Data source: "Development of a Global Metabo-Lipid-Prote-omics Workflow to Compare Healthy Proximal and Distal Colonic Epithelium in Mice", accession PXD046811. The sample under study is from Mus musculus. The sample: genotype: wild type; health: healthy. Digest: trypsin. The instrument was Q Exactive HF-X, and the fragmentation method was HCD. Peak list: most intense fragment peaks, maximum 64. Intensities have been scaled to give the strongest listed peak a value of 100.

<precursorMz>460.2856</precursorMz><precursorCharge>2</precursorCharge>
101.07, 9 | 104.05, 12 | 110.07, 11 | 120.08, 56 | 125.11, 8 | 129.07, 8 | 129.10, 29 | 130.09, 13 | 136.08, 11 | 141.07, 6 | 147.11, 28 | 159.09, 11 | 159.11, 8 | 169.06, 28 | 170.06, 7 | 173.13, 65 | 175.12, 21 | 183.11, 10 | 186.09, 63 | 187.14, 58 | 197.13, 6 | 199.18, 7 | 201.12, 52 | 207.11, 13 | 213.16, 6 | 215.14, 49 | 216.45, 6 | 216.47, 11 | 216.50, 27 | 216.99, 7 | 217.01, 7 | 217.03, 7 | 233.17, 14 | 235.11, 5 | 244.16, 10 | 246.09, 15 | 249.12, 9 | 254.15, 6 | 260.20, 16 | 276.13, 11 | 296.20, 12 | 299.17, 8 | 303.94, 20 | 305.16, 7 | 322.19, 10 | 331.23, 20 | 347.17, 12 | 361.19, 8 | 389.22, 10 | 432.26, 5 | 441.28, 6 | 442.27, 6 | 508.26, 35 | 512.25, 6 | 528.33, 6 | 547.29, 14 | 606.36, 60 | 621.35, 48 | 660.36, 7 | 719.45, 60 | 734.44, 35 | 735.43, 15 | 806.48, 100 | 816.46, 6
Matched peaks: 147.11 y1; 260.20 y2; 331.23 y3; 606.36 y5; 719.45 y6; 806.48 y7; 201.12 b2; 129.10 y1-H2O; 130.09 y1-NH3; 441.28 y4-H2O; 442.27 y4-NH3; 183.11 b2-H2O; 296.20 b3-H2O; 173.13 a2; 276.13 FQ internal; 347.17 FQA internal; 389.22 LFQ internal; 101.07 imm. Q; 120.08 imm. F
Best hit: LSLFQAIK
Assignment confidence: high, 99%
Modified residues: none; Formula: C44H74N10O11; Calculated monoisotopic mass: 918.5539 Da; Explained intensity: 46%; Bonds covered: 6 of 7; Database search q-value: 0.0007; Taxon: Mus musculus; Observed mass: 918.557 Da